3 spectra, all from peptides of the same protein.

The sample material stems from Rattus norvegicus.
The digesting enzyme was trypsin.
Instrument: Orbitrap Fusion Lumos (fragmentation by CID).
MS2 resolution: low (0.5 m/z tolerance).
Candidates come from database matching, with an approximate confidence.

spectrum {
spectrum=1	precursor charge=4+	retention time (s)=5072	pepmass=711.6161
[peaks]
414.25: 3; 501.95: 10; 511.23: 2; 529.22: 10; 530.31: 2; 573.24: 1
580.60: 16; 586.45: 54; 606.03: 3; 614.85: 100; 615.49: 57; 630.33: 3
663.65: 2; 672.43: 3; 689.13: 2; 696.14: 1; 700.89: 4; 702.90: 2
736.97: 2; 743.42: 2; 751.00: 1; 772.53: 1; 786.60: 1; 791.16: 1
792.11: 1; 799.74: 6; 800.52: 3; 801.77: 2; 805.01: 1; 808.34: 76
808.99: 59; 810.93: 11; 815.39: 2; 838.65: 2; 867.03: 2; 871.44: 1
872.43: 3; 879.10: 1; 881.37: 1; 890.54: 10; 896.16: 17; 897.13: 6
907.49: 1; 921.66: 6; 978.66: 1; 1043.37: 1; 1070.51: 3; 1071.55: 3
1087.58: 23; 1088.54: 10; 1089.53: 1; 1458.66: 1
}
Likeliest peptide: (+229.16)-TNQGLQTDQREDPEC(+57.02)AK(+229.16)PAAR
Certainty: 99%
Assigned peaks: y9^2+ = 614.85, b12^2+ = 808.34, y13^3+ = 586.45, b8 = 1087.58, b17^3+ = 810.93, b20^3+ = 890.54, y7^2+ = 501.95, b8 iso1 = 1088.54, b14^2+ = 921.66, y10^2+ = 672.43, y4 = 414.25, b8-NH3 = 1070.51, b4 = 630.33, y20^3+ = 838.65, b5 = 743.42

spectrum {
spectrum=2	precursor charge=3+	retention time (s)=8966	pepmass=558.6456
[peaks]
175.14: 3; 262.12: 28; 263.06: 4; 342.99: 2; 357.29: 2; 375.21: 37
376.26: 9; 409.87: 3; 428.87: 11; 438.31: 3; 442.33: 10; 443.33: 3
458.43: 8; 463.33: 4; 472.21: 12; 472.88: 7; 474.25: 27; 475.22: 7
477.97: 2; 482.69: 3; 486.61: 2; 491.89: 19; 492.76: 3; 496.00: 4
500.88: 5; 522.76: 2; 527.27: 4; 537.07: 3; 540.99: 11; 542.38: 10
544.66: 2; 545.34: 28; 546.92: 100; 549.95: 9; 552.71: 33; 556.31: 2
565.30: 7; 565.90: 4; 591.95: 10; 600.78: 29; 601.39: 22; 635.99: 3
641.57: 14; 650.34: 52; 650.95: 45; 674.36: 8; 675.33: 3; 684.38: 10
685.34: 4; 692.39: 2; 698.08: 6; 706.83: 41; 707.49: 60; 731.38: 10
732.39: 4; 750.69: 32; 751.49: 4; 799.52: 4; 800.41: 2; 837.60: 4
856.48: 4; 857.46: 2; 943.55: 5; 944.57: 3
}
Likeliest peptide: (+229.16)-VLIEDGSGEAVLSR
Certainty: 99%
Assigned peaks: b11^2+ = 650.34, b12^2+ = 706.83, y3 = 375.21, precursor-H2O^3+ = 552.71, b13^2+ = 750.69, b10^2+ = 600.78, y2 = 262.12, y5 = 545.34, y4 = 474.25, b8-H2O^2+ = 491.89, b11-H2O^2+ = 641.57, b7^2+ = 472.21, b6^2+ = 428.87, b2 = 442.33, b10-H2O^2+ = 591.95, y7 = 731.38, b4 = 684.38, y3 iso1 = 376.26, y6 = 674.36, y4 iso1 = 475.22, b9^2+ = 565.30, b7 = 943.55, b8^2+ = 500.88, y7 iso1 = 732.39, b4 iso1 = 685.34, b5 = 799.52, b6 = 856.48, y8^2+ = 409.87, y1 = 175.14, y9^2+ = 438.31, b7 iso1 = 944.57, y6 iso1 = 675.33, b2 iso1 = 443.33, b9-H2O^2+ = 556.31

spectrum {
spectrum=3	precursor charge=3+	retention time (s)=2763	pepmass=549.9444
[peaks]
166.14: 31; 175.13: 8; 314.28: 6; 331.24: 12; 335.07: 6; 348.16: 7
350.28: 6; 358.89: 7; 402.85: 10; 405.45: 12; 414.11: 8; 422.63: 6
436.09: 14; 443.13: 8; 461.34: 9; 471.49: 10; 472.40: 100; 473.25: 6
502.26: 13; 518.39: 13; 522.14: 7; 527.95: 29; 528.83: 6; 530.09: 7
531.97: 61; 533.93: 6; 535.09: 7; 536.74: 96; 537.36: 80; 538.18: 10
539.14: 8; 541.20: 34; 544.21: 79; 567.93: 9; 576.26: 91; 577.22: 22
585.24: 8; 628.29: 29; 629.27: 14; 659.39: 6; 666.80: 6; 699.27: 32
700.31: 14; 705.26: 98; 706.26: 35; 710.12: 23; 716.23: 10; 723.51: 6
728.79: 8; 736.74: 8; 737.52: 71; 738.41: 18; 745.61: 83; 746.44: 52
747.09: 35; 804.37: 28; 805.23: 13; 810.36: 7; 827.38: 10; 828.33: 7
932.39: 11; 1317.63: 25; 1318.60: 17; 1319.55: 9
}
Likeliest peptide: (+229.16)-SGSDEVQAGQERR
Certainty: 99%
Assigned peaks: y8^2+ = 472.40, b5 = 705.26, y9^2+ = 536.74, b4 = 576.26, precursor-H2O^3+ = 544.21, b12^2+ = 737.52, b5 iso1 = 706.26, y2^2+ = 166.14, y5-NH3 = 628.29, y9-H2O^2+ = 527.95, b6 = 804.37, b11 = 1317.63, b4 iso1 = 577.22, b11 iso1 = 1318.60, y5-NH3 iso1 = 629.27, b8^2+ = 502.26, b6 iso1 = 805.23, y2 = 331.24, b7 = 932.39, b6^2+ = 402.85, y7-NH3 = 827.38, y6 = 716.23, b3 = 461.34, y10-H2O^2+ = 585.24, b3-H2O or y3-NH3 = 443.13, y1 = 175.13, y6^2+ = 358.89, y7-NH3 iso1 = 828.33, y12^2+ = 666.80, y7^2+ = 422.63, b11^2+ = 659.39

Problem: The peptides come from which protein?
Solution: Complement C3 (C3, P01026).